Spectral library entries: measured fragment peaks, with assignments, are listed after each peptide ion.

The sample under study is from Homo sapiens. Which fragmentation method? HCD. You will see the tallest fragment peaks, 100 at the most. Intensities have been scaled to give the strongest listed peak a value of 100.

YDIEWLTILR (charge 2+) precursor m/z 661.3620
119.05 2
120.08 2
136.08 32 imm. Y
143.12 1
158.09 1 y1-NH3
159.09 5 imm. W
171.11 2
175.12 20 y1
201.12 8 internal DI-CO
207.11 5
215.14 11 internal LT
229.12 5 internal DI
233.09 18
243.11 1
243.13 21 internal IE
251.10 22 a2
279.10 54 b2
288.20 17 y2
293.12 1
298.12 1 internal EW-H2O
316.13 2 internal EW
345.22 1
346.18 5
358.16 8 internal DIE
364.19 5 a3
384.20 1
390.13 1
392.18 18 b3
401.29 15 y3
408.14 4
429.21 6 internal IEW
437.20 4
461.18 1
465.18 2
475.22 4
485.31 1 y4-NH3
493.23 6 a4
502.34 70 y4
503.22 2
521.23 17 b4
542.30 1 internal IEWL
544.24 4 internal DIEW
559.32 1
576.21 2
594.22 2
615.42 72 y5
657.33 1
679.31 2 a5
689.29 3 b5-H2O
707.30 9 b5
784.49 1
792.40 1
801.50 100 y6
802.38 2 b6-H2O
820.39 4 b6
912.53 5 y7-H2O
913.53 1
930.54 65 y7
1043.63 24 y8
1065.56 1
1158.64 7
1159.66 6
Confidence: 99%

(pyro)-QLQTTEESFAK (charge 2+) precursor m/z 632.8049
129.07 1
129.10 4 y1-H2O
130.09 5 y1-NH3
147.11 19 y1
183.11 2
185.09 7
187.14 14
197.13 20 a2
200.14 7 y2-H2O
202.12 2 internal QT-CO
210.12 1
212.10 4 internal QT-H2O
213.09 3
215.14 18
218.15 14 y2
225.12 22 b2
229.12 2
230.11 4 internal QT
242.15 8 internal LQ
243.13 11
286.18 5
299.17 1
310.18 4
325.19 8 a3
338.21 6
353.18 85 b3
356.22 1
365.22 12 y3
403.31 1
406.19 2 y7++
408.23 2
410.20 4
426.23 4 a4
426.71 1
436.22 17 b4-H2O
437.21 4
438.71 1
439.22 6
452.25 25 y4
454.23 28 b4
456.72 1 y8++
461.18 1
485.22 1
493.24 1
494.23 5
502.23 1
502.74 12
503.23 13
509.27 4
511.74 31 y9-H2O++
512.23 12 y9-NH3++
519.26 23
520.25 7
520.75 10 y9++
523.29 1
525.26 2
537.27 43 b5-H2O
554.24 4
555.27 4 b5
563.28 2 y5-H2O
581.29 37 y5
601.79 4
605.79 6
614.80 59
623.80 90 parent-H2O++
649.30 2
666.31 10 b6-H2O
692.32 6 y6-H2O
710.33 84 y6
722.41 2
724.35 14
731.40 2
770.41 4
775.84 4
778.35 1
793.37 5 y7-H2O
795.36 3 b7-H2O
809.44 9
811.38 85 y7
813.38 10
832.39 4
846.43 5
852.40 3
859.39 1
876.40 7
882.39 4
892.41 1
894.42 8 y8-H2O
909.43 18
912.43 100 y8
938.48 8
977.47 5
1005.48 2
1011.46 2
1022.51 11
1023.48 8
1029.45 1 b9-H2O
1037.55 12
1040.49 2 y9
1048.51 13
Confidence: 99%